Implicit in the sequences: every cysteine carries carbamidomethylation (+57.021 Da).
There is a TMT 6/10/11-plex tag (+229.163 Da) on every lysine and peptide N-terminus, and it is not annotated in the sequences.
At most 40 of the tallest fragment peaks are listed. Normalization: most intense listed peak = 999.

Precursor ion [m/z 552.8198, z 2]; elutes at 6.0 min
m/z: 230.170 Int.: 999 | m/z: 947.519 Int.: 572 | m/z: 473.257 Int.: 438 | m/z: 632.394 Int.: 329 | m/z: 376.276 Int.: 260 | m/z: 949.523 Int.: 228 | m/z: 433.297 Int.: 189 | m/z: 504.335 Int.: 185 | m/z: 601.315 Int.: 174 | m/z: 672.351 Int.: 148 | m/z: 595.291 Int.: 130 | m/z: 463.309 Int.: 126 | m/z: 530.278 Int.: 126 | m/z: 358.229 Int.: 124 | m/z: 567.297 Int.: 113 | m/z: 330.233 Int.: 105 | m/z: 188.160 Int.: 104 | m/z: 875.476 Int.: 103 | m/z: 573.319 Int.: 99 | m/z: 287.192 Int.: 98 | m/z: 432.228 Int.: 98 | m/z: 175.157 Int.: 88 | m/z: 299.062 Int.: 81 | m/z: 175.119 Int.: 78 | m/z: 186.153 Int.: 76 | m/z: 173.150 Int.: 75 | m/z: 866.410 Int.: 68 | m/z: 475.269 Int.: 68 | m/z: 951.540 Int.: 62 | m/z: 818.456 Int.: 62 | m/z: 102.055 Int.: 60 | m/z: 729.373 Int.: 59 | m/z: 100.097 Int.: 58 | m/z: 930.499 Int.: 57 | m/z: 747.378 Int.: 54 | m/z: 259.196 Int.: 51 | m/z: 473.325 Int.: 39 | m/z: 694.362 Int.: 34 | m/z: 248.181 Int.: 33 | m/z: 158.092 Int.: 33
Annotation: {"y1": 376.276, "y2": 433.297, "y3": 504.335, "y5": 632.394, "y7": 818.456, "b1": 287.192, "b2": 358.229, "b3": 473.257, "b4": 530.278, "b5": 601.315, "b6": 672.351, "b7": 729.373, "a1": 259.196, "a2": 330.233, "a5": 573.319, "whole tag": 230.170}
Top hit: GADGAAGK
Posterior probability: 99%
Molecular formula: C41[13C]8H83N11[15N]2O15
Mass error: -8.2 ppm
Cleavages seen: 7 of 7
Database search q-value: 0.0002
Organism: Danio rerio
Precursor neutral mass: 1103.625 Da

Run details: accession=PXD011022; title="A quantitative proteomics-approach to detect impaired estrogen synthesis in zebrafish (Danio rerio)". Sampled organism(s): Danio rerio. The peptides come from proteins digested with trypsin. The experiment used Q Exactive as its mass spectrometer.